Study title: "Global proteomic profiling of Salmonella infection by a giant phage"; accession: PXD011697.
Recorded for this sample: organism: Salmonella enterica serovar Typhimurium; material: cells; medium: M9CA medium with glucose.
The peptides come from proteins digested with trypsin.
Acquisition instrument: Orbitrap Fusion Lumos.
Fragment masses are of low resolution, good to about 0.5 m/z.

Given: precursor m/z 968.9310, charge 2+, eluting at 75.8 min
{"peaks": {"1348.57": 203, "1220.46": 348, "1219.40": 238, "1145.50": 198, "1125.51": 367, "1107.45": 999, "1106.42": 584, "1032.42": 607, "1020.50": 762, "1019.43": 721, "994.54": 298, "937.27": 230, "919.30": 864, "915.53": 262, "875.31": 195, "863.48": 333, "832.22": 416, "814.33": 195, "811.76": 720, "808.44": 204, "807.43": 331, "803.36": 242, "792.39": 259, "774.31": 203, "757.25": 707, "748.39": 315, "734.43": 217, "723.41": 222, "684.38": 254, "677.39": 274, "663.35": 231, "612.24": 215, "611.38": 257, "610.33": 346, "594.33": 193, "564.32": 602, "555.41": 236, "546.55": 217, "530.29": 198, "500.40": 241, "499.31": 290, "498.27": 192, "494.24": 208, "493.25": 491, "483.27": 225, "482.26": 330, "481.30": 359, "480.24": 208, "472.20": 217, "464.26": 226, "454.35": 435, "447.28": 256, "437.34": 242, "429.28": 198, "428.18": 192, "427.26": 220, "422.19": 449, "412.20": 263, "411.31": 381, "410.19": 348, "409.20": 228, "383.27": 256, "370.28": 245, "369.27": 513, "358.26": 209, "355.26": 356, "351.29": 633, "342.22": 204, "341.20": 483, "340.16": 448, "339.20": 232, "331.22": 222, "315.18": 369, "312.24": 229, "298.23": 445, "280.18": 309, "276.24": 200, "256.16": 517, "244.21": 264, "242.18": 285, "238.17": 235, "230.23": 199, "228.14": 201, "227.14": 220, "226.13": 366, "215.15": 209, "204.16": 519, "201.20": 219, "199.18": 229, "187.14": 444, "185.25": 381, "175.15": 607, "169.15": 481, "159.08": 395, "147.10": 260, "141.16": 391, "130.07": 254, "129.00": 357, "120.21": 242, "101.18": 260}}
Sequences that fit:
1. DAQPAGNSAMMDALAAAM[Oxidation]GK [almost certain]
PTMs: oxidation on M18
Matched intensity: 21%
Backbone bonds with an ion: 15 of 19
Observed mass: 1935.847 Da
Order not fixed by the main ion series: D1-A2, G6-A9
Ion assignments:
147.10,y1
204.16,y2
351.29,y3
422.19,y4
493.25,y5
564.32,y6
677.39,y7
748.39,y8
863.48,y9
994.54,y10
1125.51,y11
187.14,b2
315.18,b3
412.20,b4
483.27,b5
169.15,b2-H2O
723.41,b8-H2O
159.08,a2
494.24,y5 iso1